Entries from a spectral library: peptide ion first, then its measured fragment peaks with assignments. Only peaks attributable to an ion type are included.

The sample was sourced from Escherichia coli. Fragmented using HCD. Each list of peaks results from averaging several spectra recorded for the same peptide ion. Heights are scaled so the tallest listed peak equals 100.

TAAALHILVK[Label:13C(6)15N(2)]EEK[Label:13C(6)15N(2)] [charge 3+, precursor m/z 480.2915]
102.0552	8	E immonium
110.0714	96	H immonium
137.1163	97	y1-H2O
145.0970	100	a2
155.0813	7	b2-H2O
155.1268	25	y1
173.0919	31	b2
214.1183	9	internal-AAA
244.1290	6	b3
266.1588	20	y2-H2O
284.1695	10	y2
322.1869	12	internal-ALH
365.2285	14	internal-VK[Label:13C(6)15N(2)]E
393.2239	20	internal-AALH
395.2014	19	y3-H2O
413.2105	9	y3
463.3020	6	internal-HILV
478.3121	12	internal-LVK[Label:13C(6)15N(2)]E
506.3099	22	y8 2+
531.3091	5	y4-H2O
549.3204	16	y4
648.3886	10	y5
761.4728	20	y6
874.5571	15	y7
1011.6166	6	y8
How sure: 0.99